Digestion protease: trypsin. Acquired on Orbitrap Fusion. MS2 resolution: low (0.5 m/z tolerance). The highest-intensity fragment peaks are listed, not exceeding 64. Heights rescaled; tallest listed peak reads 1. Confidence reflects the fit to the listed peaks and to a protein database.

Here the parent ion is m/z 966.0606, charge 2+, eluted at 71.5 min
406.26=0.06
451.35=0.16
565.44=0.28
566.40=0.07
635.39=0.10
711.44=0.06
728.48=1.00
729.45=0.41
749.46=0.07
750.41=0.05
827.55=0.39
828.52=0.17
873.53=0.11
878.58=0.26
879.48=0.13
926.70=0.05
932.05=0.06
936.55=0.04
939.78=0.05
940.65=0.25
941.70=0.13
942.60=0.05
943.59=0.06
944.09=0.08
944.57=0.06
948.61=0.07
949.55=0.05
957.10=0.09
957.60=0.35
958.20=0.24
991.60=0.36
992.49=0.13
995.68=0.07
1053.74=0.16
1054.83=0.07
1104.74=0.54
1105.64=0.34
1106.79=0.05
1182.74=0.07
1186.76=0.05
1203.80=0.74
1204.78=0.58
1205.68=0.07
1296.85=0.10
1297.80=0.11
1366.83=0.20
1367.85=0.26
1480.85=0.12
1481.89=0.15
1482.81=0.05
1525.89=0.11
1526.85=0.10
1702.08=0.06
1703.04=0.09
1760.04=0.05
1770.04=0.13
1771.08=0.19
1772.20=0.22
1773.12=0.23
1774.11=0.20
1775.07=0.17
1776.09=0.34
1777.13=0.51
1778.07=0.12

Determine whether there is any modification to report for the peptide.
Yes. What should be reported: a TMTpro tag on the N-terminus and a TMTpro tag on K11.

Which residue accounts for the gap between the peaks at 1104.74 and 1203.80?
The gap is 99.06, which matches valine (V), residue mass 99.07.

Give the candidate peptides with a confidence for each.
[+304.2071]-TTQNELLVYNK[+304.2071]
Estimated confidence: 99%

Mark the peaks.
451.35 [y1 +K[+304.2071]]; 565.44 [y2 +N]; 728.48 [y3 +Y]; 827.55 [y4 +V]; 940.65 [y5 +L]; 1053.74 [y6 +L]; 1182.74 [y7 +E]; 1296.85 [y8 +N]; 1525.89 [y10 +TQ]; 406.26 [b1 +[+304.2071]-T]; 635.39 [b3 +TQ]; 749.46 [b4 +N]; 878.58 [b5 +E]; 991.60 [b6 +L]; 1104.74 [b7 +L]; 1203.80 [b8 +V]; 1366.83 [b9 +Y]; 1480.85 [b10 +N]; 711.44 [y3-NH3]; 1186.76 [b8-NH3]; 957.10 [p-H2O^2]; 566.40 [y2 iso1]; 729.45 [y3 iso1]; 828.52 [y4 iso1]; 879.48 [b5 iso1]; 941.70 [y5 iso1]; 992.49 [b6 iso1]; 1054.83 [y6 iso1]; 1105.64 [b7 iso1]; 1204.78 [b8 iso1]; 1526.85 [y10 iso1]

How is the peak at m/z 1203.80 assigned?
The ion observed at m/z 1203.80 is b8. It represents the first 8 residues (TTQNELLV), charge 1+.

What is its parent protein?
Semenogelin-2 (SEMG2, Q95196), residues 259 to 269 (not unique: other genes encoding it, 1).

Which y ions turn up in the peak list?
y1, y2, y3, y4, y5, y6, y7, y8 and y10.